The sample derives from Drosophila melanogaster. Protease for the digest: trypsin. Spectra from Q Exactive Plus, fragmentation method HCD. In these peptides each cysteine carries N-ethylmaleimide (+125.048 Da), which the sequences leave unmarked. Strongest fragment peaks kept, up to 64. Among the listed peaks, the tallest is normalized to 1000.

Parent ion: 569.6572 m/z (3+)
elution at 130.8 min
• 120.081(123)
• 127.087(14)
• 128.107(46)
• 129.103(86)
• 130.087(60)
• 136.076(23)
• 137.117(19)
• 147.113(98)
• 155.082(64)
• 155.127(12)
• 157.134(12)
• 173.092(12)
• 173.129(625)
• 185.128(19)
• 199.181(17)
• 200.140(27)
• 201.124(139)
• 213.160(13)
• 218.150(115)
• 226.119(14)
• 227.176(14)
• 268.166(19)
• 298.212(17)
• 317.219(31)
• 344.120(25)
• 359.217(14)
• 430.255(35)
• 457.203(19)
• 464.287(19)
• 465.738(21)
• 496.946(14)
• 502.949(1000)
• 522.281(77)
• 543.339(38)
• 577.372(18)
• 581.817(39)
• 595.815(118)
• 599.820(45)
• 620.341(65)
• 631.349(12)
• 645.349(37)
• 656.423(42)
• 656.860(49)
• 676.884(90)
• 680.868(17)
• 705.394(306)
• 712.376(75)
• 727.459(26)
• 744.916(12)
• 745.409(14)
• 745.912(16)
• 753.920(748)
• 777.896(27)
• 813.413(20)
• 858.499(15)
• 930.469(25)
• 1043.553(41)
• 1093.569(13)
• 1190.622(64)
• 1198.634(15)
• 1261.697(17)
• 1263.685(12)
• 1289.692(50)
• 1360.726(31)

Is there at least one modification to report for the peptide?
No reportable modification.

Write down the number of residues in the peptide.
The peptide has 15 residues.

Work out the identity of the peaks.
ion	m/z
y(13)(3+)	502.949
y(13)(2+)	753.920
a(2)	173.129
y(12)(2+)	705.394
b(2)	201.124
immonium F	120.081
y(2)	218.150
y(1)	147.113
y(11)(2+)	676.884
y(1)-H2O	129.103
y(10)(2+)	620.341
int. PG	155.082
y(1)-NH3	130.087
y(3)	317.219
y(2)-H2O	200.140
int. IPG	268.166
y(4)	464.287
y(5)	577.372
b(13)(2+) isotope	745.912
int. PG-CO	127.087
b(13)(2+)	745.409
y(13)-H2O(2+)	744.916

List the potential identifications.
SIPGLTERFELFVAK - 99%